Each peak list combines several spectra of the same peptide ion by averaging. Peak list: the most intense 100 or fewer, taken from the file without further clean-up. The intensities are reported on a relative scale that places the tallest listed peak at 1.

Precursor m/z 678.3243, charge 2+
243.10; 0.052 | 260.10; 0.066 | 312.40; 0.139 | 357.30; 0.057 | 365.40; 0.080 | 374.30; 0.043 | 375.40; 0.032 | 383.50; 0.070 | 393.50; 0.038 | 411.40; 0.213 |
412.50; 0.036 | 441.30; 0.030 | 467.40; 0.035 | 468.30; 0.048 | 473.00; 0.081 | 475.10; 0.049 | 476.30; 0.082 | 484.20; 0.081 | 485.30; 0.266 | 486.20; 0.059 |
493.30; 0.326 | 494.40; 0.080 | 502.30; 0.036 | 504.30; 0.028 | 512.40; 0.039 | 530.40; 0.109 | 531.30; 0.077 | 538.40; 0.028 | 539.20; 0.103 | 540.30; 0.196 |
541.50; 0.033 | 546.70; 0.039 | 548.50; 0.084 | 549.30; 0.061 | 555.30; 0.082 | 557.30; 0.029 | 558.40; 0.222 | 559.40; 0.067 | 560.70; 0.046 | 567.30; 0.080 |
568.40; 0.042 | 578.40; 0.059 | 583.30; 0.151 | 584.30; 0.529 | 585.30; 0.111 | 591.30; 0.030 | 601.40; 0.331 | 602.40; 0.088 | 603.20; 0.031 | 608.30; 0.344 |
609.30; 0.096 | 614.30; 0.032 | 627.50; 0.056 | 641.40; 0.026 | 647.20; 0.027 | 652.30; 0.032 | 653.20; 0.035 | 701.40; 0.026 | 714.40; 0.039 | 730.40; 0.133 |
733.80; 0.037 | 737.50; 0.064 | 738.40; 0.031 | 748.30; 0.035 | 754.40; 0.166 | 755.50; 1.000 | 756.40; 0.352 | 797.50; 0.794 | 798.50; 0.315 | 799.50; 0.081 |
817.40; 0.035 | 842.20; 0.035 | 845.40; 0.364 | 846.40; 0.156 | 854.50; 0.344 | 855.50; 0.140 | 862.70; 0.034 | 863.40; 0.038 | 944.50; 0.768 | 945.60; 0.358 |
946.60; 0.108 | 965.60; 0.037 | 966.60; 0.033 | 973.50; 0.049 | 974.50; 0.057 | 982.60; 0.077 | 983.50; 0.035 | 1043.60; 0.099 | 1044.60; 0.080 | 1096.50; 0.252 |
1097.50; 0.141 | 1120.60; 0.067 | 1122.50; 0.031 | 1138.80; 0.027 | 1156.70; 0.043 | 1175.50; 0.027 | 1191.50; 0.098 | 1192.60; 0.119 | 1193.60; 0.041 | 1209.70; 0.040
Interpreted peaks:
365.40: y3 +FAK
493.30: y4 +Q
608.30: y5 +D
755.50: y6 +F
854.50: y7 +V
982.60: y8 +Q
1096.50: y9 +N
260.10: b2 +QM
374.30: b3 +N
502.30: b4 +Q
601.40: b5 +V
748.30: b6 +F
863.40: b7 +D
476.30: y4-17
591.30: y5-17
965.60: y8-17
243.10: b2-17
357.30: b3-17
484.20: b4-18
485.30: b4-17
583.30: b5-18
584.30: b5-17
730.40: b6-18
845.40: b7-18
973.50: b8-18
974.50: b8-17
1120.60: b9-18
1191.50: b10-18
1192.60: b10-17
486.20: b4-17+i
494.40: y4+i
585.30: b5-17+i
602.40: b5+i
609.30: y5+i
756.40: y6+i
855.50: y7+i
983.50: y8+i
1097.50: y9+i
1193.60: b10-17+i
Ranked matches:
1. QMNQVFDQFAK (prob. 99%)
Calculated mass: 1354.6340 Da
Protein: Monothiol glutaredoxin-4 (grx4, O74790)
Protein positions: 37-47

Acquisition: The sample was taken from Schizosaccharomyces pombe. The spectra were recorded with CID fragmentation. Expect fragment mass errors of up to 0.5 m/z.